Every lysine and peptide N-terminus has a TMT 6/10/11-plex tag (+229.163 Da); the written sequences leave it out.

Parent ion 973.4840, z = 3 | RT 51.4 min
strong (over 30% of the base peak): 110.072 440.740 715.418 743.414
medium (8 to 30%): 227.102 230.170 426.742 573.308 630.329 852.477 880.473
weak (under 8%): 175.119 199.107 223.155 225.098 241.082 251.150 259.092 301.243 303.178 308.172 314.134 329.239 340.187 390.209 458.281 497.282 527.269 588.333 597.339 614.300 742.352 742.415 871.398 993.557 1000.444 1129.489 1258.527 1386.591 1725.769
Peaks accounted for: 175.119 y1 +R, 303.178 y2 +Q, 390.209 y3 +S, 527.269 y4 +H, 614.300 y5 +S, 742.352 y6 +Q, 871.398 y7 +E, 1000.444 y8 +E, 1129.489 y9 +E, 1258.527 y10 +E, 1386.591 y11 +Q, 1725.769 y14 +PEL, 329.239 b1 +V, 458.281 b2 +E, 573.308 b3 +D, 630.329 b4 +G, 743.414 b5 +L, 880.473 b6 +H, 440.740 b6^2+, 993.557 b7 +I, 497.282 b7^2+, 597.339 b9^2+ +IS, 588.333 b9-18^2+, 301.243 a1, 715.418 a5, 852.477 a6, 199.107 internal PE-28, 223.155 internal LH-28, 225.098 internal SH, 227.102 internal PE, 241.082 internal EE-18, 251.150 internal LH, 259.092 internal EE, 308.172 internal GLH, 314.134 internal SPE, 340.187 internal PEL, 110.072 imm H, 230.170 whole tag
Possible sequences:
1. VEDGLHIISPELQEEEEQSHSQR | 99%
Calculated monoisotopic mass: 2917.4256 Da
Matched intensity: 96%
Cleavages seen: 19 of 22
Observed mass: 2917.430 Da
Order not fixed by the main ion series: I8-S9, P10-L12

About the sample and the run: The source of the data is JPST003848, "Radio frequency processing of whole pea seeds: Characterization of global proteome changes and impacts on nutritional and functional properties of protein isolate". This sample is of Lathyrus oleraceus subsp. oleraceus origin. Enzyme used for proteolysis: trypsin. Fragmentation by HCD; spectra measured on Q Exactive.